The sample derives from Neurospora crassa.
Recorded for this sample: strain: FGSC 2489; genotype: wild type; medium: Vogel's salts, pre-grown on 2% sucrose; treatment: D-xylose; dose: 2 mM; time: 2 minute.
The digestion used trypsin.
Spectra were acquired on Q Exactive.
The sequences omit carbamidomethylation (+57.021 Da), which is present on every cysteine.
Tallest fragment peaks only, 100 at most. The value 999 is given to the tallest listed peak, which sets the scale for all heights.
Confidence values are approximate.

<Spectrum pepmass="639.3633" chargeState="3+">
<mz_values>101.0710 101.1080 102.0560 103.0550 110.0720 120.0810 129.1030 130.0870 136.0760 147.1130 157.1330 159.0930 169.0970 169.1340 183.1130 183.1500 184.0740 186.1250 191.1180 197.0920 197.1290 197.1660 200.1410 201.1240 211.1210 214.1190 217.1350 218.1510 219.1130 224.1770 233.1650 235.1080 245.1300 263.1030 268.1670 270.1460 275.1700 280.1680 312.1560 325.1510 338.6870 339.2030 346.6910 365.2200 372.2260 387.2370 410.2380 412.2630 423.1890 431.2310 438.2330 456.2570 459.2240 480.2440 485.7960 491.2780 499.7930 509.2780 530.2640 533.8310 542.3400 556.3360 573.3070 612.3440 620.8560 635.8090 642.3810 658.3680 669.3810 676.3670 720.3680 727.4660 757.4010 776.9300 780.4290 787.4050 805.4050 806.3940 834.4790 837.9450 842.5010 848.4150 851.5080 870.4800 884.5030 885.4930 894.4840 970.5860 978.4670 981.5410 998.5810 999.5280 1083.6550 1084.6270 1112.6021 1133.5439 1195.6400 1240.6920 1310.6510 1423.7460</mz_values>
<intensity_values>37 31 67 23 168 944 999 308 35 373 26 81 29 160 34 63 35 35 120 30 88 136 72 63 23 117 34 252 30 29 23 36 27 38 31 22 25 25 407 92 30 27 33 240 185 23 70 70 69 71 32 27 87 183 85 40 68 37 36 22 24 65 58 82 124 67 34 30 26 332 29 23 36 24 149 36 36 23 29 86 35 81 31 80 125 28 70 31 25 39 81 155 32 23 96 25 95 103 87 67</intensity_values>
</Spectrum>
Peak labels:
a1	101.1080
immonium E	102.0560
immonium F	120.0810
y1-H2O	129.1030
y1-NH3	130.0870
y1	147.1130
internal PV-CO	169.1340
y3++	183.1130
internal FA-CO	191.1180
internal PV	197.1290
y2-H2O	200.1410
y2-NH3	201.1240
y2	218.1510
internal FA	219.1130
b2-H2O	224.1770
internal DF-CO	235.1080
internal DF	263.1030
internal PGL	268.1670
internal PVD	312.1560
y6++	338.6870
b3-H2O	339.2030
y3	365.2200
b4-H2O	410.2380
internal LDAR	456.2570
internal PVDF	459.2240
y4	480.2440
b9-NH3++	491.2780
b9++	499.7930
internal PVDFA	530.2640
b10++	556.3360
b11-NH3++	612.3440
b11++	620.8560
b12++	669.3810
y6	676.3670
y14++	780.4290
y7-H2O	787.4050
y7	805.4050
b8-NH3	834.4790
y15++	837.9450
b8	851.5080
b16++	885.4930
y16++	894.4840
a9	970.5860
b9-NH3	981.5410
b9	998.5810
b11	1240.6920
Proposed peptide: KLDARPGLFLEPVDFAK - 99%
PTMs: none | Theoretical neutral mass: 1915.0567 Da | Error: +5.9 ppm | Bonds covered: 12 of 16 | Protein: Pyruvate carboxylase (suc, Q7SHV6) | Taxon: Neurospora crassa | Observed mass: 1915.068 Da